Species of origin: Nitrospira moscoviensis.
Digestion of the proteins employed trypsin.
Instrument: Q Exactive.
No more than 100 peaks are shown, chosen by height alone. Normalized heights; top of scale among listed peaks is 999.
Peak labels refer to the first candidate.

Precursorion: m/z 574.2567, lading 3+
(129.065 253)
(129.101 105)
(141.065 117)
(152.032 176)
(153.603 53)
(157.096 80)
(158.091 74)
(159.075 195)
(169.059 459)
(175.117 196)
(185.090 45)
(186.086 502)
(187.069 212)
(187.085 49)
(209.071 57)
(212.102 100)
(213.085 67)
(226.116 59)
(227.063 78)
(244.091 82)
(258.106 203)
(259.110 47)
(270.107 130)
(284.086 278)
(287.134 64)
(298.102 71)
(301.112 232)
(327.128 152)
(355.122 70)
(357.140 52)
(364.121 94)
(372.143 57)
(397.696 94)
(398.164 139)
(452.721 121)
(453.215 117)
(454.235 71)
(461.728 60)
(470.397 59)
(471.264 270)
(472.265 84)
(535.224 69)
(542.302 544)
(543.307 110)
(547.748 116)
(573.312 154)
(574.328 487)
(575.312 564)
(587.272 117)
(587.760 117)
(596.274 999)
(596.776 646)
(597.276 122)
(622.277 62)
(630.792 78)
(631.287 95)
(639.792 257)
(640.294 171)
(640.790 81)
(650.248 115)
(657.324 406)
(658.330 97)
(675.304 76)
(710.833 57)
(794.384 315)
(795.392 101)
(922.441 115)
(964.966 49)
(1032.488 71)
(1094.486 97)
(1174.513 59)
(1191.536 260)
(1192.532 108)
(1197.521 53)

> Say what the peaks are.
175.117 y1, 471.264 y4, 542.302 y5, 657.324 y6, 794.384 y7, 397.696 y7^2+, 922.441 y8, 461.728 y8^2+, 1094.486 y10, 547.748 y10^2+, 1191.536 y11, 596.274 y11^2+, 639.792 y12^2+, 675.304 y13^2+, 710.833 y14^2+, 186.086 b2, 301.112 b3, 372.143 b4, 454.235 y4-NH3, 452.721 y8-H2O^2+, 453.215 y8-NH3^2+, 1174.513 y11-NH3, 587.272 y11-H2O^2+, 587.760 y11-NH3^2+, 630.792 y12-H2O^2+, 631.287 y12-NH3^2+, 169.059 b2-NH3, 284.086 b3-NH3, 355.122 b4-NH3, 158.091 a2, 141.065 internal AS-H2O, 157.096 internal SP-CO, 159.075 internal AS, 185.090 internal SP, 187.069 internal DA, 226.116 internal PQ, 244.091 internal QD, 258.106 internal DAA, 270.107 internal PGD, 357.140 internal SPGD, 398.164 internal PGDQ, 535.224 internal PGDQH, 650.248 internal PGDQHD, 259.110 internal DAA 13C, 472.265 y4 13C, 543.307 y5 13C, 596.776 y11^2+ 13C, 597.276 y11^2+ 13C2, 640.294 y12^2+ 13C, 640.790 y12^2+ 13C2, 658.330 y6 13C, 795.392 y7 13C, 1192.532 y11 13C

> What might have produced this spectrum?
GQDAASPGDQHDAPQAR
How sure: firm, 99%

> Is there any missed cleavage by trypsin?
No missed sites.